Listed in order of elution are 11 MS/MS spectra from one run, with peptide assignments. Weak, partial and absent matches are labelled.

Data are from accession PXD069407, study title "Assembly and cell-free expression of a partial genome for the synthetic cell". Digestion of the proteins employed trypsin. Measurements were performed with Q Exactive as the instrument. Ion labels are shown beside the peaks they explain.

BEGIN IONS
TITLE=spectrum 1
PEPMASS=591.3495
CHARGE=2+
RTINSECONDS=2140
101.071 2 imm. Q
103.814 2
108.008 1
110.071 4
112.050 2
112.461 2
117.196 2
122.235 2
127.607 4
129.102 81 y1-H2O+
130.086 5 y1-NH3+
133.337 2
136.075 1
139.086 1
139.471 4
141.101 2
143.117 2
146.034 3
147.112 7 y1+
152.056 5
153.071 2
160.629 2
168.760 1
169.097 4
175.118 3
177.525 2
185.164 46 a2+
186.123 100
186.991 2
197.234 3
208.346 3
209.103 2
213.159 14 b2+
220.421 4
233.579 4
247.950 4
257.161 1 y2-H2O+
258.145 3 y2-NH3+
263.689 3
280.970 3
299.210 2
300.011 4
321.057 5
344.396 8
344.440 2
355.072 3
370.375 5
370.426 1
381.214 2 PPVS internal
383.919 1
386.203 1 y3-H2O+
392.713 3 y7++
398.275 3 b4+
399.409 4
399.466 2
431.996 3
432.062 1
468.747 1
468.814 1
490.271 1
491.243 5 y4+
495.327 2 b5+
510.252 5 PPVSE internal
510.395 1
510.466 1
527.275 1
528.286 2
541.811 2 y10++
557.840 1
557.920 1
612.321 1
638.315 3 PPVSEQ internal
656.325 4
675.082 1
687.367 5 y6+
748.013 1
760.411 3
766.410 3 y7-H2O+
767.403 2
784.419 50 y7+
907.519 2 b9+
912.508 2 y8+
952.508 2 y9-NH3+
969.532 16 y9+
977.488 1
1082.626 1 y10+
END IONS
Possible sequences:
#1 VLGKPPVSEQK	99%
Calculated mass: 1180.6816 Da
Error: +2.4 ppm

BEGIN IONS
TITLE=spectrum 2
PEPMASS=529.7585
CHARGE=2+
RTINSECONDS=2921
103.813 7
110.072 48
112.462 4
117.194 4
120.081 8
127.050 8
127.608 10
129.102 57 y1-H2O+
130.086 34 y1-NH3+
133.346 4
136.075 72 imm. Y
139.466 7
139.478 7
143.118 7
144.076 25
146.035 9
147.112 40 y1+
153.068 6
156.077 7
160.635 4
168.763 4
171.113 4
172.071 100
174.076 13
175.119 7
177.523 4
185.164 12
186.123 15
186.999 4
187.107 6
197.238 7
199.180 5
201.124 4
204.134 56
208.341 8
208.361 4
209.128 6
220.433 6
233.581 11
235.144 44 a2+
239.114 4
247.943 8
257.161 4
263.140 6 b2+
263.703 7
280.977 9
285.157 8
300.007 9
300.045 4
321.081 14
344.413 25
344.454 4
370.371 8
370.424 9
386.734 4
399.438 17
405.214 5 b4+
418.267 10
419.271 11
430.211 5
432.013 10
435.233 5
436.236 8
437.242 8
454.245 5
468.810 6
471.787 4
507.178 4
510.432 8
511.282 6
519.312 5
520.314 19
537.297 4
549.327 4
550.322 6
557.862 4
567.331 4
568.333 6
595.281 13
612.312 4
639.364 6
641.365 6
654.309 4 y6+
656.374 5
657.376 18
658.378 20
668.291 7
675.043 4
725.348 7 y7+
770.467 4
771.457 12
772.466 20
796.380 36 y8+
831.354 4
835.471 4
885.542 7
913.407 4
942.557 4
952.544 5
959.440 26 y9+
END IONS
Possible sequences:
#1 VYAAIEAGDK, carrying a sodium ion in place of a proton (+21.982 Da) at an undetermined site	85%
#2 another sequence or form	15%

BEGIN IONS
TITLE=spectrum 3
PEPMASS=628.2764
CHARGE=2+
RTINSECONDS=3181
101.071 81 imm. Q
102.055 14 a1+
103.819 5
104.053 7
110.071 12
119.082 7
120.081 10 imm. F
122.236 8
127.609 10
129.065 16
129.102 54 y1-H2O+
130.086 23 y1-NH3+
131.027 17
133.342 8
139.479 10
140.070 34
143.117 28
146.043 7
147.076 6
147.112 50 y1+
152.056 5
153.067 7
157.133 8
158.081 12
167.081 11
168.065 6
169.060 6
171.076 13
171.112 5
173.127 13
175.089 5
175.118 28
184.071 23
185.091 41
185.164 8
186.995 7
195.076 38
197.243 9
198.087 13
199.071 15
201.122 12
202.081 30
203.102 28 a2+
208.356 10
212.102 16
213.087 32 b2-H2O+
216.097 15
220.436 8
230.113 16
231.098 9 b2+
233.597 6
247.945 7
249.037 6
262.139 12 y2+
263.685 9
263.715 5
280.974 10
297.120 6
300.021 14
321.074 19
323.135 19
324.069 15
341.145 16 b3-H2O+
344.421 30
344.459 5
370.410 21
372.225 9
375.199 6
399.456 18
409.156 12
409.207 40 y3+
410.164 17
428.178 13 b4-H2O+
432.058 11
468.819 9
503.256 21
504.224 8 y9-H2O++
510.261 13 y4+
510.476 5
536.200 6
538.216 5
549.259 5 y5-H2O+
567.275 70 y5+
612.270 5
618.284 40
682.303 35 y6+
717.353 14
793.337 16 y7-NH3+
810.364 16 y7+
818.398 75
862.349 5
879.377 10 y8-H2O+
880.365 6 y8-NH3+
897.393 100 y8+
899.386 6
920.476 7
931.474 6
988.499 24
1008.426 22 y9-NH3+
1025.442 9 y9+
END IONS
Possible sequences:
#1 ETQSQDGTFDK	99%
Calculated mass: 1254.5364 Da
Error: +1.5 ppm

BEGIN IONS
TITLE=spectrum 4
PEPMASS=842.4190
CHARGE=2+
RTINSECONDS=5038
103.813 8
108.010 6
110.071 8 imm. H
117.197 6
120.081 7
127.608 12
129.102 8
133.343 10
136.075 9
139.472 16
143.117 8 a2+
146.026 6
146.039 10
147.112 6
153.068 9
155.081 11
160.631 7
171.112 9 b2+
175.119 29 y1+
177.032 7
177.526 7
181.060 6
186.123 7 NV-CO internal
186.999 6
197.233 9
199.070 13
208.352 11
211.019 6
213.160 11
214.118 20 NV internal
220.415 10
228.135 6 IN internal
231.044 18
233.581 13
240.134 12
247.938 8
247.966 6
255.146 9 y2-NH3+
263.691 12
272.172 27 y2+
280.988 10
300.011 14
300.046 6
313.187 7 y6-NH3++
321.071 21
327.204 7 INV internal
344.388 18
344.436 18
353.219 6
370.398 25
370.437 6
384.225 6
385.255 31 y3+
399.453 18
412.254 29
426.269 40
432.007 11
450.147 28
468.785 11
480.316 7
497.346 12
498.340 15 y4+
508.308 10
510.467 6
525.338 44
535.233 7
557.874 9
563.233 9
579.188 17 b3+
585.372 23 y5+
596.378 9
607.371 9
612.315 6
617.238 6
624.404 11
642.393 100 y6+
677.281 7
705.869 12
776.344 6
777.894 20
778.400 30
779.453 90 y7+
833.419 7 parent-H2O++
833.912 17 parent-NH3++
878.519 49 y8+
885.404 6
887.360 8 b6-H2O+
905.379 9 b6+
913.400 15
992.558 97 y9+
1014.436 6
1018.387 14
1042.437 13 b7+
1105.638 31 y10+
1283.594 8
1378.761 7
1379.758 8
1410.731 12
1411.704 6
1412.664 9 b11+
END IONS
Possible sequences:
#1 LGC(gsh)INVHGSLLPR	90%
Calculated mass: 1682.8232 Da
Error: +0.1 ppm

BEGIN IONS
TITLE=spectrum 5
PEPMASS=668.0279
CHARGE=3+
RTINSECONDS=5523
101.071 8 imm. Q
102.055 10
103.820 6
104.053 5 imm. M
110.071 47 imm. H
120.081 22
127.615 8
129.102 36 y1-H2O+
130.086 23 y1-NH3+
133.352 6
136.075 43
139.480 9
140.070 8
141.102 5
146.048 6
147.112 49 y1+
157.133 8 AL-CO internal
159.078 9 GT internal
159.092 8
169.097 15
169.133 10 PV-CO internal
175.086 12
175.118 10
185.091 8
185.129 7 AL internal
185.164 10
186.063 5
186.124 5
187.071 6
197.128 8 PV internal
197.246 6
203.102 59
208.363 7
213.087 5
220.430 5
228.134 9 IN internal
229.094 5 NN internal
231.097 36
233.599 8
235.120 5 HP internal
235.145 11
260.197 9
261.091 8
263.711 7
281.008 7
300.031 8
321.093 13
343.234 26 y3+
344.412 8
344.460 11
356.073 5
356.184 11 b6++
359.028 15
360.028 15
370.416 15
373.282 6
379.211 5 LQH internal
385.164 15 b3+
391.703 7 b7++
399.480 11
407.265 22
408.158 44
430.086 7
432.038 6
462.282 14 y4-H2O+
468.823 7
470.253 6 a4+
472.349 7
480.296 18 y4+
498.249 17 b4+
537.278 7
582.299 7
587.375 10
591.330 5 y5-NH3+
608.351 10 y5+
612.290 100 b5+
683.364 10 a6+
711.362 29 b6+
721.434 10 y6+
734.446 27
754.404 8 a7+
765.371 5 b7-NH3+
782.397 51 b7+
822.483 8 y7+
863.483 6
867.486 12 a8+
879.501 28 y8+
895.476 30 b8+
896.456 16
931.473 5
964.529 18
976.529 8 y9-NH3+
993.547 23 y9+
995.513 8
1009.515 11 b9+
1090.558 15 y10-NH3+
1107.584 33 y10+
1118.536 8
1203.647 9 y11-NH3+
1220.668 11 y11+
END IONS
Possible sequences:
#1 RN(-nh3)MINVALNNGTLQHPVK	70%
#2 another sequence or form	30%

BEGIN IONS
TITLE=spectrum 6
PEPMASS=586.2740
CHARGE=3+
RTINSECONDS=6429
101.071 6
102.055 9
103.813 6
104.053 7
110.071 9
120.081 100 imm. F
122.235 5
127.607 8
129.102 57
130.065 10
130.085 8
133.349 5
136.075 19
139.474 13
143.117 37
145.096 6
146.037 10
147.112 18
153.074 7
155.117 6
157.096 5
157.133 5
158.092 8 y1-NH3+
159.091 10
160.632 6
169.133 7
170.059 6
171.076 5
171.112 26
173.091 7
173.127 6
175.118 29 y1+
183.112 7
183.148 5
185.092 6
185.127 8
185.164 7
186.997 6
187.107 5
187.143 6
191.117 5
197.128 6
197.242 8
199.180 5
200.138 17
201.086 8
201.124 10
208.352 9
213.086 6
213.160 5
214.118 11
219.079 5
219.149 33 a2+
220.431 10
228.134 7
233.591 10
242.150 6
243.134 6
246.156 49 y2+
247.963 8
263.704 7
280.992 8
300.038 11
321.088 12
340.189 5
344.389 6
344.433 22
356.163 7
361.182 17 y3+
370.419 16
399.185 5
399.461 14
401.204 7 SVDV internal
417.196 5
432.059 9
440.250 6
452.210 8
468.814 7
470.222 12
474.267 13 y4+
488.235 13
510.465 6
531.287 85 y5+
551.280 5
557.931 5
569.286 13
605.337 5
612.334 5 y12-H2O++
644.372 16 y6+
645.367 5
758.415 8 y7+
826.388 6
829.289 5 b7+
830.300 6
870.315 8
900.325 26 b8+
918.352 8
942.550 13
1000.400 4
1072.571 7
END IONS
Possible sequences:
#1 FVESVDVAVNLGIDAR plus an iron(III) ion in place of three protons (+52.911 Da), site not determined	90%

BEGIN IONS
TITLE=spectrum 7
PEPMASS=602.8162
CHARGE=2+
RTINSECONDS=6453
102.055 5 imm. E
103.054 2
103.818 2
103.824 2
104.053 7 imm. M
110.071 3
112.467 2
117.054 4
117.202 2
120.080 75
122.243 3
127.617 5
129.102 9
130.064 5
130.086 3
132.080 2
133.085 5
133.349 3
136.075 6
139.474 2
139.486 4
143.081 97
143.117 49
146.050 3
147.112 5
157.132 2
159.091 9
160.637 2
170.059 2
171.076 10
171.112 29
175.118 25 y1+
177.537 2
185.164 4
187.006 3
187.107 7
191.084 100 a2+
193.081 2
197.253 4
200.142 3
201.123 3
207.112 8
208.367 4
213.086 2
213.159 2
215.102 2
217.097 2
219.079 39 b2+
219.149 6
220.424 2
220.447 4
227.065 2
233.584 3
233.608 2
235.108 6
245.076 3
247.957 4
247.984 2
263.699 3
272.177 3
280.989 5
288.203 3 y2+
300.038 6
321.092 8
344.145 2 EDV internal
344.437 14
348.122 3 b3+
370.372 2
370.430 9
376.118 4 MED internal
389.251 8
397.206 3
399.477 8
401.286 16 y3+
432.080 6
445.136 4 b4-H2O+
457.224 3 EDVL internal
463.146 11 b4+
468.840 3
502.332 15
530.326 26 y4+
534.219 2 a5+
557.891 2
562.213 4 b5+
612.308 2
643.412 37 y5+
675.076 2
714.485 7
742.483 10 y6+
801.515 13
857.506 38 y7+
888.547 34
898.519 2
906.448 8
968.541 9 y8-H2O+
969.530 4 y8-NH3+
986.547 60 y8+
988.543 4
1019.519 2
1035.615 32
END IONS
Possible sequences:
#1 SMEDVLEILR	99%
Calculated mass: 1203.6169 Da
Error: +0.8 ppm

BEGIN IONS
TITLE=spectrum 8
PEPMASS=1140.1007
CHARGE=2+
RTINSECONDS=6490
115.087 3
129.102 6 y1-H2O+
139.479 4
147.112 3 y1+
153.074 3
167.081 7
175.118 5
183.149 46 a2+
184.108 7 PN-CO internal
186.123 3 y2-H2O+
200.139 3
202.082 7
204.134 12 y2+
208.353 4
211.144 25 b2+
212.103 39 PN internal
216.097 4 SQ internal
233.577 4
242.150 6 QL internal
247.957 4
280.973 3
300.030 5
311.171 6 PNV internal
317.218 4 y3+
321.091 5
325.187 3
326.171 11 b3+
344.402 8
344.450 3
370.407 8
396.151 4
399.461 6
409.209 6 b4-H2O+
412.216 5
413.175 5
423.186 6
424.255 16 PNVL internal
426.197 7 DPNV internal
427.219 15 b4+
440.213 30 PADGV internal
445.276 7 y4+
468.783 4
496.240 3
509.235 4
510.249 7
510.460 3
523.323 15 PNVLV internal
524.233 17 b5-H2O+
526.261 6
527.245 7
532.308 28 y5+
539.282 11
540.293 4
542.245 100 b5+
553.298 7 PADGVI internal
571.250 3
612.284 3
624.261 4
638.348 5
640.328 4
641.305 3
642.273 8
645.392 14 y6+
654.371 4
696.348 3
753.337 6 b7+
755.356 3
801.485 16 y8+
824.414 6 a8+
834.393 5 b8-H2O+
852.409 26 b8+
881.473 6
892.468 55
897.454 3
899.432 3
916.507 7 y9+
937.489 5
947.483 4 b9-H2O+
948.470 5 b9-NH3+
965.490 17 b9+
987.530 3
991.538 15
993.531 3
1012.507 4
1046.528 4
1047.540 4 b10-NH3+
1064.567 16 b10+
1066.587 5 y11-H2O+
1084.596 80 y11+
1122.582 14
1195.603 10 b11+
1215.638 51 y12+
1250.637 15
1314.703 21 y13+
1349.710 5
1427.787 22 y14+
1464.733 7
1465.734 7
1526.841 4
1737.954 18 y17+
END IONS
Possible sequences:
#1 PIDTDPNVLVMPADGVISQLGK	99%
Calculated mass: 2278.1879 Da
Error: -0.5 ppm

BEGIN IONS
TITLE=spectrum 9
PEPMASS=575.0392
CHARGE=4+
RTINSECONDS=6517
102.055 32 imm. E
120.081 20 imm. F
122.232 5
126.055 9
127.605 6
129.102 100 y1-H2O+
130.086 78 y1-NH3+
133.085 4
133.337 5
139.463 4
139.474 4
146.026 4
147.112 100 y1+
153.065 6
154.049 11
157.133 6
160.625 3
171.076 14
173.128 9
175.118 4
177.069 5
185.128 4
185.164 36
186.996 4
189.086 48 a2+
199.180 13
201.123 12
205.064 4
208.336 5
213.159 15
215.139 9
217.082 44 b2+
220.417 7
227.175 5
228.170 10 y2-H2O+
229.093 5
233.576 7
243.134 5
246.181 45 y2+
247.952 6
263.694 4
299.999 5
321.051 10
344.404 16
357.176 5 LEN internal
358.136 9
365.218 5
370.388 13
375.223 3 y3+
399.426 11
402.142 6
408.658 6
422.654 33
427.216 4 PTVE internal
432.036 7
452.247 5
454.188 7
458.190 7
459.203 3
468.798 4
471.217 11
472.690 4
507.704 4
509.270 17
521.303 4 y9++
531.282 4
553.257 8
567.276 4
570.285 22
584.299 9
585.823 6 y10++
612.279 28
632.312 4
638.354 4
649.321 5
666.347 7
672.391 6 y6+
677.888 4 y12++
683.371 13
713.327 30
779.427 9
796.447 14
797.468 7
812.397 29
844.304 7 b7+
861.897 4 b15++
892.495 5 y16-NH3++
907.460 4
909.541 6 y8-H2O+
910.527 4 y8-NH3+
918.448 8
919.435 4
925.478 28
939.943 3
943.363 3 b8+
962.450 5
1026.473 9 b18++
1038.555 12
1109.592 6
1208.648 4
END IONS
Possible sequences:
#1 SELEAFEVALENVRPTVEVK plus a calcium ion in place of two protons (+37.947 Da), site not determined	90%

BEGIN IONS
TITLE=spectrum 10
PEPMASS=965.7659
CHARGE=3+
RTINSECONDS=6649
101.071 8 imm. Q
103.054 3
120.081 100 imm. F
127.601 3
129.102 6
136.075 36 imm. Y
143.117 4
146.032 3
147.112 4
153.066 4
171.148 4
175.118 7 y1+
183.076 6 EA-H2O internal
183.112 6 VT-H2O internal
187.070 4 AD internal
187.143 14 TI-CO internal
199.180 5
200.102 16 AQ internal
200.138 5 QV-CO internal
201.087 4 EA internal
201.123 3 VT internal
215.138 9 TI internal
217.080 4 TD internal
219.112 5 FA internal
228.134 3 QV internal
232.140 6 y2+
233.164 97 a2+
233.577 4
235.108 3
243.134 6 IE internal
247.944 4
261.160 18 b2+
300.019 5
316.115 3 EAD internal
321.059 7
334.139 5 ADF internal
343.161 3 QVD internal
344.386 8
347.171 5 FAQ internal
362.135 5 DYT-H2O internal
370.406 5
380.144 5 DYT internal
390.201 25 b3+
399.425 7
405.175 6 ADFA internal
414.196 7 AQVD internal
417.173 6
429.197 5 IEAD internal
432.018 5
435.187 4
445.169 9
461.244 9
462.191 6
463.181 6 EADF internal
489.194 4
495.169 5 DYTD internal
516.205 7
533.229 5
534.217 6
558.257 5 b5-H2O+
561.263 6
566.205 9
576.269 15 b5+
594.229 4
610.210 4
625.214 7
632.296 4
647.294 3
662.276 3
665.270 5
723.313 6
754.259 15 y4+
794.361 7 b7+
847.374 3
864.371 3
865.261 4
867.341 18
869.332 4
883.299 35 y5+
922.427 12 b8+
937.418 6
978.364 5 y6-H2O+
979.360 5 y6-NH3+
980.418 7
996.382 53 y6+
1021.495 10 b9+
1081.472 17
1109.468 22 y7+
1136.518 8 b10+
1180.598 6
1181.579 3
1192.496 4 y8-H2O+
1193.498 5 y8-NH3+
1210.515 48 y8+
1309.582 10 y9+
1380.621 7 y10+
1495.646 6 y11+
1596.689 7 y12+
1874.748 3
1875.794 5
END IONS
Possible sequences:
#1 FIEADFAQVDYTDAVTILENC(gsh)GR	90%
Calculated mass: 2894.2739 Da
Error: +0.7 ppm

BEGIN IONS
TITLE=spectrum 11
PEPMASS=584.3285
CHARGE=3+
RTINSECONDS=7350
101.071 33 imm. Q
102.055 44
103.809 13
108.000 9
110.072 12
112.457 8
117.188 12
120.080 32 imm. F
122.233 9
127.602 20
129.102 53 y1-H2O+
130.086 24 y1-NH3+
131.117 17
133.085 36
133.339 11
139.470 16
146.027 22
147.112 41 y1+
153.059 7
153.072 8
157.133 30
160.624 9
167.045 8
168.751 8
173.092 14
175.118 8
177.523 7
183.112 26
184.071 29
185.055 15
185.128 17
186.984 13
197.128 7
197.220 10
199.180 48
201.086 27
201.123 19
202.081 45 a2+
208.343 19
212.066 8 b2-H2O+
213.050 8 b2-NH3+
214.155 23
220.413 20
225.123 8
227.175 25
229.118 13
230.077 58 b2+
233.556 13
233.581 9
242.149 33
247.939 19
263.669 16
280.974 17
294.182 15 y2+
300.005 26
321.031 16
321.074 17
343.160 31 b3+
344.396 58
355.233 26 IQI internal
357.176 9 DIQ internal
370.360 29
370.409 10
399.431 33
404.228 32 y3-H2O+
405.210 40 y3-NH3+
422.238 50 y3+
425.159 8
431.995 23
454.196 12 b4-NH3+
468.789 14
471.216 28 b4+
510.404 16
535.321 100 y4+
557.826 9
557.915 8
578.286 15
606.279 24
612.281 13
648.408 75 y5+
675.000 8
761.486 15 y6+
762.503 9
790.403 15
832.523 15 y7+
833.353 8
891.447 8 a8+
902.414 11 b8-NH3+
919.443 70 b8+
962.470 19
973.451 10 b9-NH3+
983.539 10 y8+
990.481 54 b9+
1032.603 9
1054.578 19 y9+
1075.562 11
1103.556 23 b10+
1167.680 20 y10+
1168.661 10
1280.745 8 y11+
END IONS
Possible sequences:
#1 NDIQIIAEALLIQFK and a sodium ion in place of a proton (+21.982 Da), position not fixed by the fragments	90%